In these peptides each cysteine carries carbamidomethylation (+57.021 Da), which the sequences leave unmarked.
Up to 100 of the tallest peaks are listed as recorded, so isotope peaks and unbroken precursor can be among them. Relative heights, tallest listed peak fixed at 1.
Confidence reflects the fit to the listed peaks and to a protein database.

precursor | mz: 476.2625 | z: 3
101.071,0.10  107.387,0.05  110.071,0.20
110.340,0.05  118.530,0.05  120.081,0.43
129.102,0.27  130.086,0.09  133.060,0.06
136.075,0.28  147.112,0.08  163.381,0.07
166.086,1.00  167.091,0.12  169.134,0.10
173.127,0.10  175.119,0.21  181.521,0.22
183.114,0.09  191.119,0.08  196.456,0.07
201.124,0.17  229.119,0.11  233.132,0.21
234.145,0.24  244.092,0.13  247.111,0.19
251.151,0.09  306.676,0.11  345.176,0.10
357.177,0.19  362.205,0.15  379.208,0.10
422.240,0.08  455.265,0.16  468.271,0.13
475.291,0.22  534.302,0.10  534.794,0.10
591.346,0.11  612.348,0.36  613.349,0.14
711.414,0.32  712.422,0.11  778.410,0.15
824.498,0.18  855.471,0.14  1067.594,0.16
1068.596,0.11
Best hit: VM[Oxidation]IDQLVHLQSK, 99%
Modifications: oxidation on M2
Elemental formula: C62H107N17O19S
Mass error: +0.5 ppm
Explained intensity: 44%
Protein's organism: Toxoplasma gondii
Residues whose order the peaks leave open: V1-M2, D4-Q5, H8-L9
Assigned peaks:
101.071: Q immonium
110.071: H immonium
129.102: y1-18
130.086: y1-17
147.112: y1
183.114: b2-64
234.145: y2
247.111: b2
306.676: y5(2+)
345.176: y3-17
357.177: IDQ internal
362.205: y3
379.208: HLQ internal
468.271: y8-17(2+)
534.302: y9(2+)
612.348: y5
613.349: y5+i
711.414: y6
712.422: y6+i
824.498: y7
1067.594: y9
1068.596: y9+i

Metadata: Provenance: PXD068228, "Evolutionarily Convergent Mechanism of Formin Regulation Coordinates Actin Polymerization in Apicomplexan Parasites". Sample organism: Toxoplasma gondii ME49. Recorded for this sample: strain: ME49; extract: in-gel tryptic digest. Protease for the digest: trypsin. Instrument = Orbitrap Eclipse.